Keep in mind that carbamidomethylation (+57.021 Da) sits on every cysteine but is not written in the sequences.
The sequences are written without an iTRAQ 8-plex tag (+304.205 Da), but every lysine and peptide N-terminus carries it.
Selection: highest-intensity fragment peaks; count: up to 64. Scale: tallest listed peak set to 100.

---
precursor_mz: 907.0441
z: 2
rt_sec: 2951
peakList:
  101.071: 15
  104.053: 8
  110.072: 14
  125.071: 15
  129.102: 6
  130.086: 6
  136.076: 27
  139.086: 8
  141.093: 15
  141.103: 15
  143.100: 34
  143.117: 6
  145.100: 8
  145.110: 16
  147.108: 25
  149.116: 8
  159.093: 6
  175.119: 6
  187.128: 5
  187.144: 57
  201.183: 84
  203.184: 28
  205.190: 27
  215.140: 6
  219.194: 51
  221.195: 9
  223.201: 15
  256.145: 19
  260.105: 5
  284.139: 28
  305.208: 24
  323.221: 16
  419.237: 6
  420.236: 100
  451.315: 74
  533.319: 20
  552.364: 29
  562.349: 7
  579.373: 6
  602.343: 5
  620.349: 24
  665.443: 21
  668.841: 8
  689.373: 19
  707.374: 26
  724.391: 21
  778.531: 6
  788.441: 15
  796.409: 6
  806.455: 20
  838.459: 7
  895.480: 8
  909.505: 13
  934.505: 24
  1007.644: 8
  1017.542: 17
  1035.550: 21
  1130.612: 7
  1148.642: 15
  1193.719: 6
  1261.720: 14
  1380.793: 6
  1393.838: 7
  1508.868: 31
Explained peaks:
mz,ion
451.315,y1 +K
552.364,y2 +T
665.443,y3 +L
778.531,y4 +L
1007.644,y6 +QT
1193.719,y8 +SV
1393.838,y10 +LS
420.236,b1 +D
533.319,b2 +L
620.349,b3 +S
707.374,b4 +S
806.455,b5 +V
934.505,b6 +Q
1035.550,b7 +T
1148.642,b8 +L
1261.720,b9 +L
602.343,b3-H2O
689.373,b4-H2O
788.441,b5-H2O
1017.542,b7-H2O
1130.612,b8-H2O
101.071,Q immonium
305.208,whole tag
Candidates: {"DLSSVQTLLTK": "99%"}
Mods: only the fixed ones | Molecular formula: C66[13C]14H141N19[15N]2O25 | Calculated mass: 1812.0818 Da | Mass error: -4.5 ppm | Matched intensity: 43% | Bond coverage: 10 of 10 | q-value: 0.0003 | Measured neutral mass: 1812.074 Da | Order not shown by the fragments: none

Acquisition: Proteins were proteolysed with trypsin. Spectra from Q Exactive.